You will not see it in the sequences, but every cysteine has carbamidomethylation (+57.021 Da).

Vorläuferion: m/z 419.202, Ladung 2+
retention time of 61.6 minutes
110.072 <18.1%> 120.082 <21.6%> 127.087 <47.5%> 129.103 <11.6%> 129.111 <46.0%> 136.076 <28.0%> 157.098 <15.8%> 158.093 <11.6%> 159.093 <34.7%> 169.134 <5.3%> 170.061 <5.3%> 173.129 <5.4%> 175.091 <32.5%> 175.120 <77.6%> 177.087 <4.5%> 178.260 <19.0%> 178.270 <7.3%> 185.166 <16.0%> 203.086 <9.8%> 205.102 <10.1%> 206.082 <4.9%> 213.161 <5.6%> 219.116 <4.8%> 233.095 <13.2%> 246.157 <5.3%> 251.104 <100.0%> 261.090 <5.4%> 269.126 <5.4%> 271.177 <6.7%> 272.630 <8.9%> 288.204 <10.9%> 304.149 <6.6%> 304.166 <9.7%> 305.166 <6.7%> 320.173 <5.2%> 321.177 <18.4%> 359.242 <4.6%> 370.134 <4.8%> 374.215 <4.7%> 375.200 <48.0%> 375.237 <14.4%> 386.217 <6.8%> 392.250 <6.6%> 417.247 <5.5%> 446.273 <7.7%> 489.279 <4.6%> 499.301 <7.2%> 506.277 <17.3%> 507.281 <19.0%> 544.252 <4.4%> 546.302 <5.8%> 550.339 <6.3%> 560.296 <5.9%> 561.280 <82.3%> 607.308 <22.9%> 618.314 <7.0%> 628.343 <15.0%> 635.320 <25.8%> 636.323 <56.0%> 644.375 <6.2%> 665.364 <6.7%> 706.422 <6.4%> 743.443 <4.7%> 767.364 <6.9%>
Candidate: AMEMSLR
Match confidence: 98%
Modifications: none
Theoretical neutral mass: 836.3884 Da
Explained intensity: 20%
Backbone bonds with an ion: 5 of 6
Species: Rhizobium etli
Residues the ladder does not order: A1-M2
Matched peaks:
110.072 <18.1%>[?] 120.082 <21.6%>[?] 127.087 <47.5%>[?] 129.103 <11.6%>[?] 129.111 <46.0%>[?] 136.076 <28.0%>[?] 157.098 <15.8%>[?] 158.093 <11.6%>[y1-NH3] 159.093 <34.7%>[?] 169.134 <5.3%>[?] 170.061 <5.3%>[?] 173.129 <5.4%>[?] 175.091 <32.5%>[a2] 175.120 <77.6%>[y1] 177.087 <4.5%>[?] 178.260 <19.0%>[?] 178.270 <7.3%>[?] 185.166 <16.0%>[?] 203.086 <9.8%>[b2] 205.102 <10.1%>[?] 206.082 <4.9%>[?] 213.161 <5.6%>[?] 219.116 <4.8%>[?] 233.095 <13.2%>[?] 246.157 <5.3%>[?] 251.104 <100.0%>[?] 261.090 <5.4%>[?] 269.126 <5.4%>[?] 271.177 <6.7%>[y2-NH3] 272.630 <8.9%>[?] 288.204 <10.9%>[y2] 304.149 <6.6%>[?] 304.166 <9.7%>[?] 305.166 <6.7%>[?] 320.173 <5.2%>[?] 321.177 <18.4%>[?] 359.242 <4.6%>[?] 370.134 <4.8%>[?] 374.215 <4.7%>[?] 375.200 <48.0%>[?] 375.237 <14.4%>[y3] 386.217 <6.8%>[?] 392.250 <6.6%>[?] 417.247 <5.5%>[?] 446.273 <7.7%>[?] 489.279 <4.6%>[?] 499.301 <7.2%>[?] 506.277 <17.3%>[y4] 507.281 <19.0%>[?] 544.252 <4.4%>[?] 546.302 <5.8%>[?] 550.339 <6.3%>[?] 560.296 <5.9%>[?] 561.280 <82.3%>[?] 607.308 <22.9%>[?] 618.314 <7.0%>[?] 628.343 <15.0%>[?] 635.320 <25.8%>[y5] 636.323 <56.0%>[?] 644.375 <6.2%>[?] 665.364 <6.7%>[?] 706.422 <6.4%>[?] 743.443 <4.7%>[?] 767.364 <6.9%>[?]

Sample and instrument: The analysed material came from Rhizobium etli CFN 42. Experimental condition: strain: CFN42; material: bacteroids from root nodules; setting: symbiosis with Phaseolus vulgaris; time: 18 days post-inoculation. The enzyme used for digestion was trypsin. Spectra were recorded on LTQ using HCD fragmentation.